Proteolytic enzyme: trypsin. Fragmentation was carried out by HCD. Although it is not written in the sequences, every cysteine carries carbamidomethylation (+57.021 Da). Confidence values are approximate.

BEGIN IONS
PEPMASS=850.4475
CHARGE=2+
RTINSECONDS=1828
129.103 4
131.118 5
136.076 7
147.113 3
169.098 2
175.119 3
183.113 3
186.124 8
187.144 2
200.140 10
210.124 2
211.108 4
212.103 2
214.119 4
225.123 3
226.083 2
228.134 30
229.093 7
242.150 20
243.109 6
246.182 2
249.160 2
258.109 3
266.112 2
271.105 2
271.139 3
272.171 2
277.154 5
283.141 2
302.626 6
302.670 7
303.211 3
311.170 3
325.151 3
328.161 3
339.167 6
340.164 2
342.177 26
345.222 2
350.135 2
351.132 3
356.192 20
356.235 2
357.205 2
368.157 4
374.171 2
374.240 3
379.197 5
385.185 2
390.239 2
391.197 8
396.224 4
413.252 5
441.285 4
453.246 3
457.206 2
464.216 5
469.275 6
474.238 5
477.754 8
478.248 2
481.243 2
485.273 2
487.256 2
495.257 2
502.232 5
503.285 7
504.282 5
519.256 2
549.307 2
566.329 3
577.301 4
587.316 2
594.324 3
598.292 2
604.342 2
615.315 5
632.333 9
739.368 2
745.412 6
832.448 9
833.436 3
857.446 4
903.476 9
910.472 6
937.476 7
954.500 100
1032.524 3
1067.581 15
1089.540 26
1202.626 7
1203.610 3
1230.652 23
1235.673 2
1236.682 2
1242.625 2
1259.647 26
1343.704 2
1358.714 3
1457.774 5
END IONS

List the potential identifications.
LNNVGLGEASLEEQVK
Certainty: firm
Alternative assignments: none close

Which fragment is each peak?
129.103 is y1-H2O, 147.113 is y1, 200.140 is a2, 210.124 is b2-H2O, 211.108 is b2-NH3, 228.134 is b2, 246.182 is y2, 258.109 is int GEA, 271.139 is int NVG, 325.151 is b3-NH3, 328.161 is int NNV, 342.177 is b3, 374.240 is y3, 385.185 is int NNVG, 481.243 is b5-NH3, 485.273 is y4-H2O, 503.285 is y4, 594.324 is b6-NH3, 632.333 is y5, 745.412 is y6, 832.448 is y7, 903.476 is y8, 937.476 is b10-H2O, 1032.524 is y9, 1089.540 is y10, 1202.626 is y11, 1242.625 is y12-NH3, 1259.647 is y12, 1358.714 is y13
Probably co-isolated: LQNIYLPPTQASTPR (2+), giving 175.119 is y1, 242.150 is b2, 272.171 is y2, 356.192 is b3, 469.275 is b4, 857.446 is y8, 954.500 is y9, 1067.581 is y10, 1230.652 is y11, 1457.774 is y13